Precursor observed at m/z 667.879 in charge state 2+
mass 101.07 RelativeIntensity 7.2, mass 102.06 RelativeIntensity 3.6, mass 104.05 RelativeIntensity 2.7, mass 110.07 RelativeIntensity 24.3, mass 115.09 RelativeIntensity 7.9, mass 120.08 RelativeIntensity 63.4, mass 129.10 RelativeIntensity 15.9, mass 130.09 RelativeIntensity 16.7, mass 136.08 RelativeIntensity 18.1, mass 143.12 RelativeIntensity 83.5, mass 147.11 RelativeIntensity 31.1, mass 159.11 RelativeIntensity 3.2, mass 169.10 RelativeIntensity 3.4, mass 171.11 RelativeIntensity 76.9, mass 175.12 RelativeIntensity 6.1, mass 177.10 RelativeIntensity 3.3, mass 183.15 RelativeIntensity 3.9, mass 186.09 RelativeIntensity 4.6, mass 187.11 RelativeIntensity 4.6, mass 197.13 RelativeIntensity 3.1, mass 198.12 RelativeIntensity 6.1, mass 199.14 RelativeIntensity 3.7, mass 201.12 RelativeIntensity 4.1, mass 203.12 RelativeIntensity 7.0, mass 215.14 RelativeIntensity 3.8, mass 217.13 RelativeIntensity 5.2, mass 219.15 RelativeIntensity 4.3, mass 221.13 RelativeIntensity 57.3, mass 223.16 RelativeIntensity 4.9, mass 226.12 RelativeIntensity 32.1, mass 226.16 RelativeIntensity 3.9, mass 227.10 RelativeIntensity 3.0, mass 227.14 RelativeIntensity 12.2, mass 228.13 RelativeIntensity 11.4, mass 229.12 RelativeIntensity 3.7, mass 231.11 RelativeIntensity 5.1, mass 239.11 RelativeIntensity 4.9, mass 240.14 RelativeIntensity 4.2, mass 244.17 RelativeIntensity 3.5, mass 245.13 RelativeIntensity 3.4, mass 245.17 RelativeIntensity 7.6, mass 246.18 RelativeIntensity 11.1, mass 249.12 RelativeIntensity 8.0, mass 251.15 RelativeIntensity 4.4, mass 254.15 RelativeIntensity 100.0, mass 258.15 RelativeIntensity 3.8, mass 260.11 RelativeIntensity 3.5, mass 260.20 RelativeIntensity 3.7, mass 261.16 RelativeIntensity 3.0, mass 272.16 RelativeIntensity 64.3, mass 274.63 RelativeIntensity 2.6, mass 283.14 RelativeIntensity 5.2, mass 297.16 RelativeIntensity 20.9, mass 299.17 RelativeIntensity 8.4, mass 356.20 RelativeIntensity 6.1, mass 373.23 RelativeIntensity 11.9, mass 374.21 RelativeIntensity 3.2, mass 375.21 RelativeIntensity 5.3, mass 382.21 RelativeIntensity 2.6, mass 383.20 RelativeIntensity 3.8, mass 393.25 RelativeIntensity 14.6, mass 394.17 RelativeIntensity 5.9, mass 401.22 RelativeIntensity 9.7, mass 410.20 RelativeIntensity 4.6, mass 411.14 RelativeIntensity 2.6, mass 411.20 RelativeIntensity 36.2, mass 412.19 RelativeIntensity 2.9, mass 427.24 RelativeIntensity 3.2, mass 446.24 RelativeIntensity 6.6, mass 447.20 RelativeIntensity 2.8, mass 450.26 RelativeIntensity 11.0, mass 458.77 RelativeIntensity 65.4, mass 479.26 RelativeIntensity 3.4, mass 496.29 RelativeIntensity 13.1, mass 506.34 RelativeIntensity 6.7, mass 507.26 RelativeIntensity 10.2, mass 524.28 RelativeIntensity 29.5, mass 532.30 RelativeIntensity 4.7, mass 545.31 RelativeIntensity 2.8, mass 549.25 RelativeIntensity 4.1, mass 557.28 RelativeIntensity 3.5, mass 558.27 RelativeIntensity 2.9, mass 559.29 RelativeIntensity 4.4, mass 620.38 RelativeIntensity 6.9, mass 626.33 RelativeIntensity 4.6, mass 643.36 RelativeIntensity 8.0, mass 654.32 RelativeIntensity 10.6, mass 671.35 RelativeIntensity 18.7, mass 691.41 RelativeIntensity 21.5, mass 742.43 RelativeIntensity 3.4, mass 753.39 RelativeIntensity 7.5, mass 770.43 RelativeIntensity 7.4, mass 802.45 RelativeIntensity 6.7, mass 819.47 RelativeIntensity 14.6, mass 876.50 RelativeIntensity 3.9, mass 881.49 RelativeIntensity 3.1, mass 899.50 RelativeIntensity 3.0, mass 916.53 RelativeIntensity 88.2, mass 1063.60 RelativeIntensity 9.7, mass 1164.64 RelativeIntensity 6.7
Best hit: GITFPQANIFVK [very high, 99%]
Chemical formula: C64H99N15O16; Monoisotopic mass: 1333.7394 Da; Bond coverage: 10 of 11; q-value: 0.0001; Protein's organism: Caenorhabditis elegans; Observed mass: 1333.743 Da; Stretches of unproven order: G1-I2
Marked peaks: 147.11 y1 +K, 246.18 y2 +V, 393.25 y3 +F, 506.34 y4 +I, 620.38 y5 +N, 691.41 y6 +A, 819.47 y7 +Q, 916.53 y8 +P, 458.77 y8++, 1063.60 y9 +F, 532.30 y9++, 1164.64 y10 +T, 171.11 b2 +GI, 272.16 b3 +T, 129.10 y1-H2O, 130.09 y1-NH3, 802.45 y7-NH3, 899.50 y8-NH3, 450.26 y8-NH3++, 254.15 b3-H2O, 401.22 b4-H2O, 626.33 b6-H2O, 143.12 a2, 244.17 a3, 186.09 int(AN), 197.13 int(IT-H2O), 198.12 int(PQ-CO), 215.14 int(IT), 217.13 int(FP-CO), 221.13 int(TF-CO), 226.12 int(PQ), 228.13 int(NI), 231.11 int(TF-H2O), 245.13 int(FP), 249.12 int(TF), 261.16 int(IF), 297.16 int(PQA), 299.17 int(ANI), 375.21 int(NIF), 411.20 int(PQAN), 446.24 int(ANIF), 524.28 int(PQANI), 671.35 int(PQANIF), 101.07 immonium Q, 120.08 immonium F

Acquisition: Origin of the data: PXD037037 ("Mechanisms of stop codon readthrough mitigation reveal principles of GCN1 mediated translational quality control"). Species in the dataset: Caenorhabditis elegans and Homo sapiens. Digest: trypsin. Fragment spectra were generated by HCD and measured on Q Exactive HF.